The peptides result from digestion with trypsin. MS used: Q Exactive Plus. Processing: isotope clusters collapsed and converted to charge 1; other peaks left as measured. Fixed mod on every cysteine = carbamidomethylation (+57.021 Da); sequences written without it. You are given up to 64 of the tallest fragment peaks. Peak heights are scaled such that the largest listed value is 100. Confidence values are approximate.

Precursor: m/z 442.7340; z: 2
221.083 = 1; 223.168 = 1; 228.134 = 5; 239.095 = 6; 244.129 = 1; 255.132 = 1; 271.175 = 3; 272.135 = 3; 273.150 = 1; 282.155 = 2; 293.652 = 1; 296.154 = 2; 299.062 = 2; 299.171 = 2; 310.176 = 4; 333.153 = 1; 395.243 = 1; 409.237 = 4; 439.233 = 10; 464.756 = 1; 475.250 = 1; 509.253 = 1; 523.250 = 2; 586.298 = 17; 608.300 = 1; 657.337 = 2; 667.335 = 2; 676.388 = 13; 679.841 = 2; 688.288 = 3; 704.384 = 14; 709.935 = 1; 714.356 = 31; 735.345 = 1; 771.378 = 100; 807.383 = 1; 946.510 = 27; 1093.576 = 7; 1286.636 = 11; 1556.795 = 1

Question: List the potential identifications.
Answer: IGGAFYTR
Confidence in the match: almost certain, 99%

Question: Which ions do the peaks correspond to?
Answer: 439.233 y3 | 586.298 y4 | 293.652 y4++ | 657.337 y5 | 714.356 y6 | 771.378 y7 | 228.134 b3 | 299.171 b4 | 271.175 a4 | 333.153 int. GGAF

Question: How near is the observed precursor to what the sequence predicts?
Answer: The calculated m/z equals 442.7349; accordingly, the error equals -2.0 ppm.